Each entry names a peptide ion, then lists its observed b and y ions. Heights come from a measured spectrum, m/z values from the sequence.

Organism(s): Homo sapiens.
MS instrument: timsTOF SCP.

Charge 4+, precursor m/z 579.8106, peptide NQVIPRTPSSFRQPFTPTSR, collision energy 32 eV
230.629	66	y4++
243.109	79	b2
342.177	27	b3
363.199	23	y3
403.214	57	y7++
455.261	59	b4
460.251	88	y4
561.299	35	y5
614.328	16	b11++
618.828	100	y10++
662.344	42	y11++
692.378	73	b12++
705.860	22	y12++
708.367	48	y6
708.415	19	b6
754.386	66	y13++
804.910	50	y14++
804.934	41	b14++
805.420	77	y7
809.463	9	b7
933.479	44	y8
1037.563	17	y18++

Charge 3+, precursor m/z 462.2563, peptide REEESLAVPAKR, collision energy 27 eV
303.214	15	y2
321.208	19	y6++
374.251	24	y3
415.194	24	b3
471.304	100	y4
544.236	64	b4
570.372	28	y5
631.268	84	b5
641.409	27	y6
744.352	51	b6
754.493	19	y7
815.389	32	b7
914.458	20	b8

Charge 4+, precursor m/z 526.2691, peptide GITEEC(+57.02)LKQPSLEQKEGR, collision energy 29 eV
361.183	100	y3
473.751	84	y8++
489.278	63	y4
522.278	18	y9++
530.261	32	b9++
586.307	55	y10++
617.337	80	y5
650.354	72	y11++
706.896	48	y12++
746.379	51	y6
786.912	59	y13++
851.433	25	y14++
859.463	31	y7
946.495	24	y8
1043.548	52	y9

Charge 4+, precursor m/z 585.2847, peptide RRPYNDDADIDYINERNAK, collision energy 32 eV
218.150	22	y2
344.188	30	b5++
366.193	21	y6++
401.701	17	b6++
422.735	12	y7++
459.215	43	b7++
488.294	9	y4
494.733	19	b8++
504.267	18	y8++
552.247	31	b9++
561.781	20	y9++
573.326	14	b4
608.789	20	b10++
617.337	2	y5
666.302	100	b11++
711.355	13	y12++
731.379	54	y6
747.834	16	b12++
804.376	11	b13++
844.464	22	y7
917.422	2	b7
1007.527	7	y8
1122.554	14	y9

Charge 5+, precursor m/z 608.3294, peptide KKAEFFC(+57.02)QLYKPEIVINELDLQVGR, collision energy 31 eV
232.140	44	y2
328.234	39	b3
331.209	72	y3
400.735	66	y7++
457.277	66	b4
459.267	39	y4
572.352	24	y5
604.345	44	b5
687.378	100	y6
751.414	18	b6
800.462	43	y7
891.966	58	b14++
929.505	50	y8
941.500	43	b15++
998.042	20	b16++
1039.503	28	b8

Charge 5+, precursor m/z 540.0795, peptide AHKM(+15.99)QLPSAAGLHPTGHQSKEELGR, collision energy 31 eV
209.103	40	b2
337.198	25	b3
345.224	35	y3
484.234	24	b4
542.281	20	y9++
603.310	36	y5
612.292	13	b5
621.315	33	y11++
669.842	61	y12++
725.376	20	b6
731.405	21	y6
738.371	23	y13++
818.437	100	y7
946.495	31	y8

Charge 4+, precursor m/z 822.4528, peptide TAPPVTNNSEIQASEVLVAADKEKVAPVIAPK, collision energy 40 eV
270.145	65	b3
315.203	68	y3
367.198	75	b4
428.287	49	y4
466.266	68	b5
624.408	52	y6
683.409	84	y13++
718.927	100	y14++
768.461	40	y15++
794.513	65	y8
795.400	80	b8
825.003	82	y16++
922.608	62	y9
939.059	11	y18++
982.575	82	y19++
1051.651	48	y10
1124.558	23	b11
1323.654	11	b13

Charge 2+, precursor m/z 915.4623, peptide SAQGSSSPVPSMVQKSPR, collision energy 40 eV
287.135	100	b3
431.188	98	b5
487.299	40	y4
714.426	58	y6
1029.551	82	y9
1128.619	40	y10
1225.672	84	y11

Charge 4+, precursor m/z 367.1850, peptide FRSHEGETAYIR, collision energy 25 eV
264.638	43	b4++
288.203	69	y2
304.177	37	b2
329.159	55	b5++
357.670	91	b6++
391.209	40	b3
422.191	100	b7++
451.266	85	y3
472.715	21	b8++
522.303	33	y4
528.268	65	b4
657.310	20	b5
714.332	31	b6
843.374	10	b7

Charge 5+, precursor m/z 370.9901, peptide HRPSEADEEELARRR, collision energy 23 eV
294.167	66	b2
336.225	68	y5++
339.670	85	b6++
397.183	100	b7++
465.267	15	y7++
478.252	68	b4
607.295	32	b5
678.332	57	b6

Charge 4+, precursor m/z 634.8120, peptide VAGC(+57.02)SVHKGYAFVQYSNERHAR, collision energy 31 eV
270.162	42	y4++
383.215	36	y3
388.165	29	b4
435.220	39	y7++
475.197	24	b5
516.752	43	y8++
530.256	28	b10++
539.316	12	y4
565.774	35	b11++
580.781	75	y9++
630.316	75	y10++
688.843	36	b13++
703.850	36	y11++
711.324	35	b7
739.368	10	y12++
782.402	6	y6
820.900	30	y13++
839.419	34	b8
849.411	100	y14++
896.441	29	b9
913.458	41	y15++
981.988	7	y16++
999.462	28	b18++
1032.497	29	y8
1059.504	6	b10
1075.038	23	y18++
1160.556	19	y9